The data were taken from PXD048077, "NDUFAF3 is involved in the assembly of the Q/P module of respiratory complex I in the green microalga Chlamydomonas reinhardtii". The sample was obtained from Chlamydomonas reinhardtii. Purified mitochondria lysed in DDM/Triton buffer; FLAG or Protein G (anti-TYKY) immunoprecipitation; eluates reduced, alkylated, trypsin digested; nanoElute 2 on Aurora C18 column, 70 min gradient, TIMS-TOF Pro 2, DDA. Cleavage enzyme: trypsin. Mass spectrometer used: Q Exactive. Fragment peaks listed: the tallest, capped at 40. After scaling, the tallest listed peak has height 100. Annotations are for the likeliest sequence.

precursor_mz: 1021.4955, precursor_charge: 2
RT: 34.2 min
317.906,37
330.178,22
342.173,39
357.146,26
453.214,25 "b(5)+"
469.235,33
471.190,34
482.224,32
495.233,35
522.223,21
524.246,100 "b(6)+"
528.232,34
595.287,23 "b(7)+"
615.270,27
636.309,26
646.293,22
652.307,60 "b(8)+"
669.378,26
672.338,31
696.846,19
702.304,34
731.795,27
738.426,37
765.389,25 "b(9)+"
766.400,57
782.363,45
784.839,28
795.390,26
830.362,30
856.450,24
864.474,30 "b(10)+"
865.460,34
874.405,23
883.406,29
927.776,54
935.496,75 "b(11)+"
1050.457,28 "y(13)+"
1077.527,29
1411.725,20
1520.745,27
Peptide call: (pyro)-QAAAQAAGLVAGGSEAAAGTGAAST, 90%
Theoretical neutral mass: 2040.9712 Da
Error: +2.6 ppm
Cleavages seen: 8 of 24
Source protein: Uncharacterized protein (CHLRE_06g283350v5, A0A2K3DPT3)
Protein's organism: Chlamydomonas reinhardtii
Measured neutral mass: 2040.976 Da